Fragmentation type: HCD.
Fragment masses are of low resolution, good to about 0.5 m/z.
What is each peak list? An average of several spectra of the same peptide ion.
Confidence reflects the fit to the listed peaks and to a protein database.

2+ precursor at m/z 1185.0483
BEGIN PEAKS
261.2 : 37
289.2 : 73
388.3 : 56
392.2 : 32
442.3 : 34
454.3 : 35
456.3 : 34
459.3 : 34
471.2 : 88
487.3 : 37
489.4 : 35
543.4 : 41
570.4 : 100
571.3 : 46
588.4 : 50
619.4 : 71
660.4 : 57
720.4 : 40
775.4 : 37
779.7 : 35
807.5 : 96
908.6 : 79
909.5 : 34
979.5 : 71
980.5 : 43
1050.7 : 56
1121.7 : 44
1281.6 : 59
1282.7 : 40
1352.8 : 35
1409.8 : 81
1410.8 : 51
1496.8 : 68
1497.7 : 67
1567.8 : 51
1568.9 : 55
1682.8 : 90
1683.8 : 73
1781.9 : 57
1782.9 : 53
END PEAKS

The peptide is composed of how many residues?
25 residues in total.

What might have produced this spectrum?
1. TVGC(+57.02)AVVDASGAC(+57.02)AAATSTGGLMNK	0.99

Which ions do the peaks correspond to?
{"261.2": "y2", "392.2": "y3", "471.2": "b5-H2O", "487.3": "y4-H2O", "489.4": "b5", "570.4": "b6-H2O", "571.3": "b6-H2O 13C", "588.4": "b6", "619.4": "y6", "720.4": "y7", "807.5": "y8", "908.6": "y9", "909.5": "y9 13C", "979.5": "y10", "980.5": "y10 13C", "1050.7": "y11", "1121.7": "y12", "1281.6": "y13", "1282.7": "y13 13C", "1352.8": "y14", "1409.8": "y15", "1410.8": "y15 13C", "1496.8": "y16", "1497.7": "y16 13C", "1567.8": "y17", "1568.9": "y17 13C", "1682.8": "y18", "1683.8": "y18 13C", "1781.9": "y19", "1782.9": "y19 13C"}

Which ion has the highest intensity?
Peak at m/z 570.4, assigned b6-H2O: the first 6 residues (TVGCAV), charge 1+ after loss of water.

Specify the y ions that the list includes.
y2, y3, y6, y7, y8, y9, y10, y11, y12, y13, y14, y15, y16, y17, y18 and y19.

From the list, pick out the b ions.
b5 and b6.

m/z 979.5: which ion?
The signal at m/z 979.5 is annotated y10: the last 10 residues (ATSTGGLMNK), charge 1+.